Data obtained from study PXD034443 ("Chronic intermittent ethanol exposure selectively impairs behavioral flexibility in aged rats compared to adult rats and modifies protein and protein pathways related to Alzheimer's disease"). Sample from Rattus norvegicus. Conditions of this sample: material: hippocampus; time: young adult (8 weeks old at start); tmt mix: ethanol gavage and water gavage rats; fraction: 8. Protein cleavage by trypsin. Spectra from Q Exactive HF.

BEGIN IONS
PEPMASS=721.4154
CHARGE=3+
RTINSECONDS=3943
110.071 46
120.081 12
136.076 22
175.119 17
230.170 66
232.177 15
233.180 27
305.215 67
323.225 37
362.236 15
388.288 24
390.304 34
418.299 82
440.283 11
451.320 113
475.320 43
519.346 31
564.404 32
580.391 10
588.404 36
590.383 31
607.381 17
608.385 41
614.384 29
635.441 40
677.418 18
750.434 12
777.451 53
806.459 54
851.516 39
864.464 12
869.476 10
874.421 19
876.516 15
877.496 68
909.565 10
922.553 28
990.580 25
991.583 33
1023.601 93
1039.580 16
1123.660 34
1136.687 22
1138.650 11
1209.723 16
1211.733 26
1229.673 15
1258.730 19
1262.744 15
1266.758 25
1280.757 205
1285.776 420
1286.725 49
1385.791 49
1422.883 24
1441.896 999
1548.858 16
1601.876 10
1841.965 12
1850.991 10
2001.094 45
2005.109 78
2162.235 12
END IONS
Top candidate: (+304.21)-K(+304.21)GDDVYVYYK(+304.21) [90%]
Modified residues: a TMTpro tag on the N-terminus, a TMTpro tag on K1 and a TMTpro tag on K10
Elemental formula: C83[13C]21H159N15[15N]6O27
Calculated mass: 2161.2241 Da
Mass error: +0.1 ppm
Matched intensity: 15%
Bond coverage: 7 of 9
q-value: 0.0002
Fragment matches:
- 451.320: y_1
- 614.384: y_2
- 777.451: y_3
- 876.516: y_4
- 1039.580: y_5
- 1138.650: y_6
- 909.565: b_3
- 1123.660: b_5
- 1286.725: b_6
- 1385.791: b_7
- 1548.858: b_8
- 1258.730: a_6
- 2162.235: parent
- 136.076: imm Y
- 305.215: intact tag